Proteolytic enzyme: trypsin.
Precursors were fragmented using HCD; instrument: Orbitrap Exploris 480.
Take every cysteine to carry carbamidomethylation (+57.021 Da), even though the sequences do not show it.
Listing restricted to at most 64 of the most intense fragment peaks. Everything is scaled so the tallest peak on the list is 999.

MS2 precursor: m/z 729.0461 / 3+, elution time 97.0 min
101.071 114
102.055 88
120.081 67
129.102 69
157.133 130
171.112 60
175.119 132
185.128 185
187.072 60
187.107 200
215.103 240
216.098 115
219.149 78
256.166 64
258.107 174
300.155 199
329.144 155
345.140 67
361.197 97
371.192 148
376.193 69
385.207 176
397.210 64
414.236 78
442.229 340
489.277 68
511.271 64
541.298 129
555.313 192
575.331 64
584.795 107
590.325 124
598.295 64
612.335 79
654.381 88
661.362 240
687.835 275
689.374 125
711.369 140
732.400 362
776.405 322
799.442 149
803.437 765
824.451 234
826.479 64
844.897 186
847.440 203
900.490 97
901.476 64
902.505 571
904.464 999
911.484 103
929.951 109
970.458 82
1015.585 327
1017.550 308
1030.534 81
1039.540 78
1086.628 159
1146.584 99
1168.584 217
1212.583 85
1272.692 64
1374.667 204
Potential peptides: {"LADKPDALSQELGASNTLWR": "near certain, 99%"}
PTMs: none
Share of listed intensity explained: 39%
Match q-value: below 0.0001
Observed mass: 2184.116 Da
Peak assignments: 101.071 imm(Q), 102.055 imm(E), 157.133 a2, 175.119 y1, 185.128 b2, 216.098 int(GAS), 300.155 b3, 345.140 int(SQE), 361.197 y2, 397.210 int(PDAL), 511.271 b10-H2O(2+), 575.331 y4, 584.795 b11(2+), 689.374 y5, 711.369 b7, 776.405 y6, 824.451 b8, 847.440 y7, 904.464 y8, 911.484 b9, 1017.550 y9, 1039.540 b10, 1146.584 y10, 1168.584 b11
Looks chimeric with: IADAALVAAATLSNR/2 at m/z 728.91, with 371.192 b4, 376.193 y3, 442.229 b5, 489.277 y4, 555.313 b6, 590.325 y5, 654.381 b7, 661.362 y6, 732.400 y7, 803.437 y8, 902.505 y9, 1015.585 y10, 1086.628 y11, 1272.692 y13